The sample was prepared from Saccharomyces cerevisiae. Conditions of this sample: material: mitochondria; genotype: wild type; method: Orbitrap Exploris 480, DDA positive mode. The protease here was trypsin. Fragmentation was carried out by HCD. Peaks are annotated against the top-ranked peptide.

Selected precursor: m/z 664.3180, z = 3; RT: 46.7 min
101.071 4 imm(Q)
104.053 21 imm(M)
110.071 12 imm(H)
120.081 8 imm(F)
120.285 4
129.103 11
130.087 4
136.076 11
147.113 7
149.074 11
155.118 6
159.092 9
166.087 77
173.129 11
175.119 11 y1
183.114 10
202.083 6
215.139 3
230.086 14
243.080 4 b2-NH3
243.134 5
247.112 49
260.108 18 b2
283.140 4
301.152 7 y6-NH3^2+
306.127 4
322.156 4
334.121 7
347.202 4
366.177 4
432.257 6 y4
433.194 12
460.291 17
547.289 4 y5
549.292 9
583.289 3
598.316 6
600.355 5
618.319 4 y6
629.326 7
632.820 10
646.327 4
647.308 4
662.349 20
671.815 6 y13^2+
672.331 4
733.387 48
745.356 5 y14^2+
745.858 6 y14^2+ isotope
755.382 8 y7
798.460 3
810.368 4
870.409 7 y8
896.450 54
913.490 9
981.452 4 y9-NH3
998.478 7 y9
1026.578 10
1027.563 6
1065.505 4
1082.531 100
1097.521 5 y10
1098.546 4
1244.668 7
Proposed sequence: MQIEFSSAVQDHADSLGR
Estimated probability: 0.99
Not ruled out: none found
Chemical formula: C83H131N25O30S | Calculated mass: 1989.9214 Da | Share of listed intensity explained: 19% | Bonds covered: 11 of 17 | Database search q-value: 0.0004 | Taxon: Saccharomyces cerevisiae | Stretches of unproven order: M1-Q2, I3-E4, S6-A8, S15-G17